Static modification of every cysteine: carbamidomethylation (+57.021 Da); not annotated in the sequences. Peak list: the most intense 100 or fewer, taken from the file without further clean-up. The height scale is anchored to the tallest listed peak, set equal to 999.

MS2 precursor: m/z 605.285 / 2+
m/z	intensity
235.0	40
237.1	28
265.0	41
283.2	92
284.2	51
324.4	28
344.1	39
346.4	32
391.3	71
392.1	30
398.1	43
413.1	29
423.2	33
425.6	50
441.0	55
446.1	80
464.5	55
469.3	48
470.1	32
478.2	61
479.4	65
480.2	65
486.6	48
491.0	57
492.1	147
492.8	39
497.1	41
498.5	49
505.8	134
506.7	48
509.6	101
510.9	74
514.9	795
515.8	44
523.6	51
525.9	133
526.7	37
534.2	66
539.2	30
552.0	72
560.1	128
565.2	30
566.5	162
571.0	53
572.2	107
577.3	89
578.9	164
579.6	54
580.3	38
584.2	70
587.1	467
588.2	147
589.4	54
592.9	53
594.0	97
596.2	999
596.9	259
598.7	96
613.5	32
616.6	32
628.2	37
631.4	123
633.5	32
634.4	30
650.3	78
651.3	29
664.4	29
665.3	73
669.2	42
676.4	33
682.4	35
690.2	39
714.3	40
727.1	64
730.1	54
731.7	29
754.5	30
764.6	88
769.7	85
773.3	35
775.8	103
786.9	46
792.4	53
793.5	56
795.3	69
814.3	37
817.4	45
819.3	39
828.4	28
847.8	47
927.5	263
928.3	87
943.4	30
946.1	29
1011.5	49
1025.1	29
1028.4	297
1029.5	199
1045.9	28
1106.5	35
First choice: KGM(ox)FVANYTY
Certainty: near certain, 99%
Mods: oxidation on M3
Calculated monoisotopic mass: 1208.5536 Da
Intensity explained: 38%
Bonds covered: 5 of 9
Measured neutral mass: 1208.555 Da
Stretches of unproven order: K1-V5
Explained peaks:
283.2,y2
446.1,y3
560.1,y4
631.4,y5
650.3,b6
764.6,b7
927.5,b8
1028.4,b9
514.9,b9++
1011.5,b9-NH3
596.2,parent-H2O++
651.3,b6 M+1
928.3,b8 M+1
1029.5,b9 M+1

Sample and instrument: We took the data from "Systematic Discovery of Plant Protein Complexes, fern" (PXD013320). The specimen is from Ceratopteris richardii. Sample conditions: run type: fraction series; material: frond extract; extract: native extract, size exclusion chromatography. Digest: trypsin. The measurements were made on Orbitrap Fusion. MS2 resolution: low (0.5 m/z tolerance).